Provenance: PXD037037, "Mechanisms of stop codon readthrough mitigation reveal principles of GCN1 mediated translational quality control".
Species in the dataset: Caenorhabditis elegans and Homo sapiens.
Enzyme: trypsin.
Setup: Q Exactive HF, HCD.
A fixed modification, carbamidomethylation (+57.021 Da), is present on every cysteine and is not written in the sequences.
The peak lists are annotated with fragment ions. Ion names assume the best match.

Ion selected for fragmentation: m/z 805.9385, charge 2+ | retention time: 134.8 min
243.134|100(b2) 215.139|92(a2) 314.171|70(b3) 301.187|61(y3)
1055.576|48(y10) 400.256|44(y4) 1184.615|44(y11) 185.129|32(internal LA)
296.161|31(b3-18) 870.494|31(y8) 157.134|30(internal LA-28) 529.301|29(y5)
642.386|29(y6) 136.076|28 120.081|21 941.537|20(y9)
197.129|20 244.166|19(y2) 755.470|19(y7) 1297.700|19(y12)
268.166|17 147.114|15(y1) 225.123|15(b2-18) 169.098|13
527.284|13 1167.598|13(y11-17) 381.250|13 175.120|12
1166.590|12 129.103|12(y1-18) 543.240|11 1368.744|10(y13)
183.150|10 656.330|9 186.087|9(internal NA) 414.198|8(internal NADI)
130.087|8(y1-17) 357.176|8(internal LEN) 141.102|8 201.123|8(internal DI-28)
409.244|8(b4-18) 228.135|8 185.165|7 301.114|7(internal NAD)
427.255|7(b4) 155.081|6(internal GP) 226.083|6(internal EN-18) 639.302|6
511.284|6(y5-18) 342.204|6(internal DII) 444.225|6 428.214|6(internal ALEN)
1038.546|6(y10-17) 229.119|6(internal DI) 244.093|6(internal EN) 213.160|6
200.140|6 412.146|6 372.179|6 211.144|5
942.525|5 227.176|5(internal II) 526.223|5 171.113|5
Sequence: ELALENADIIEVGPK
ID confidence: confident, 99%
Monoisotopic mass: 1609.8563 Da | Cleavages seen: 13 of 14 | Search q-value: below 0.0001 | Protein: Leucine-rich repeat-containing protein let-4 (sym-1, G5EFP4) | Protein positions: 64-78 | Organism: Caenorhabditis elegans | Order taken from the database: E1-L2